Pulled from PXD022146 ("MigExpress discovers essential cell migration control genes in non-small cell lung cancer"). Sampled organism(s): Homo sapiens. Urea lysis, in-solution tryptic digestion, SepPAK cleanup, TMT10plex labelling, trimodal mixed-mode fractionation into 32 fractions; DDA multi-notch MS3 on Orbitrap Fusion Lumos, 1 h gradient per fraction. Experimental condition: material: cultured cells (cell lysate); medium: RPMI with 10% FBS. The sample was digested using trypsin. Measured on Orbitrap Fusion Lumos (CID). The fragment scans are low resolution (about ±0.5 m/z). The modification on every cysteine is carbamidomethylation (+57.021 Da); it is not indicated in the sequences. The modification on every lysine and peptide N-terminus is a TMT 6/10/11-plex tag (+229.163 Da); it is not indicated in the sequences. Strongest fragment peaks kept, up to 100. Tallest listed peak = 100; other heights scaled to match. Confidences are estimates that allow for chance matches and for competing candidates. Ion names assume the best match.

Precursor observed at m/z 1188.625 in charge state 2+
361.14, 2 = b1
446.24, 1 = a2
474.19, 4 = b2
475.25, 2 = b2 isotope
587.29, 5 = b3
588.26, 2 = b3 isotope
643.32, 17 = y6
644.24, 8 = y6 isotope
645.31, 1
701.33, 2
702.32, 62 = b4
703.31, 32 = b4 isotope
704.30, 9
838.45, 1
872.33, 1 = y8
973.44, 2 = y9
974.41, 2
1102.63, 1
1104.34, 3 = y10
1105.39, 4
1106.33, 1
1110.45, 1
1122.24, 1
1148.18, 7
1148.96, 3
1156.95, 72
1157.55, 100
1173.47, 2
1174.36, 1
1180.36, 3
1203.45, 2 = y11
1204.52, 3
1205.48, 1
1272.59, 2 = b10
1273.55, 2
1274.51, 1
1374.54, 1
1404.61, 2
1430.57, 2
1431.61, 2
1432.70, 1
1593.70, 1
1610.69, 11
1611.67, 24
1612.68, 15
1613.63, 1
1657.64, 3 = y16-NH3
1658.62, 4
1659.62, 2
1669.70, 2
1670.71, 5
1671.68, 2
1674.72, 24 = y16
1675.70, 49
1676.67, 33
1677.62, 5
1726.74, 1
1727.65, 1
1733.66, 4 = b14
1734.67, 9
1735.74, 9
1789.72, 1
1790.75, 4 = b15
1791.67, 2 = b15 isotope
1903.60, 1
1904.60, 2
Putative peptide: MLLDPM(+15.99)GGIVMTNDGNAILR
Confidence: firm, 98%
Calculated monoisotopic mass: 2375.2214 Da | Cleavages seen: 10 of 19 | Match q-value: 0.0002 | Source protein: T-complex protein 1 subunit gamma (CCT3, P49368) | Location: 49-68 | Taxon: Homo sapiens